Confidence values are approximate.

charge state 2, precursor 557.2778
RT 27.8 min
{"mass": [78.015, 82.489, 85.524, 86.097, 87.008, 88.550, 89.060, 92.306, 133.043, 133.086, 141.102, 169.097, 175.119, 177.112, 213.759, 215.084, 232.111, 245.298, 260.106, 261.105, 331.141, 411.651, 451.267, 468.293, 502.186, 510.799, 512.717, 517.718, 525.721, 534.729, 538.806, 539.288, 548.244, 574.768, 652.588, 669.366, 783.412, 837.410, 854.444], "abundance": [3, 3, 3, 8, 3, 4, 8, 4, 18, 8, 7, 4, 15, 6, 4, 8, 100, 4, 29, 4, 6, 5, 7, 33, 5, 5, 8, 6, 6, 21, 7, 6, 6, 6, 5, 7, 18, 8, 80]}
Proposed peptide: C[Carbamidomethyl]VANSNPPVR (confident)
Matched intensity: 65%
Bond coverage: 5 of 9
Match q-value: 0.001
Measured neutral mass: 1112.541 Da
Residues whose order the peaks leave open: C1-V2, S5-N6, P7-V9
Annotated peaks: a1 at 133.043 | y1 at 175.119 | a2 at 232.111 | b2 at 260.106 | b3 at 331.141 | y4-NH3 at 451.267 | y4 at 468.293 | y6 at 669.366 | y7 at 783.412 | y8-NH3 at 837.410 | y8 at 854.444

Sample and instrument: Organism: Mus musculus. The study combines metabolic labelling of live mice with heavy lysine (K6) and proteomic profiling to measure protein turnover and abundance in brain and spinal cord. Mouse models of neurodegeneration (TgCRND8, App NL-F knockin, SOD1-G93A) at presymptomatic and symptomatic ages are compared with age-matched wild-type mice, and ageing wild-type mice are also compared. Conditions of this sample: medium: heavy lysine (13C6-lysine) diet. The digesting enzyme was trypsin. The instrument in this experiment was Q Exactive; ions were fragmented by HCD.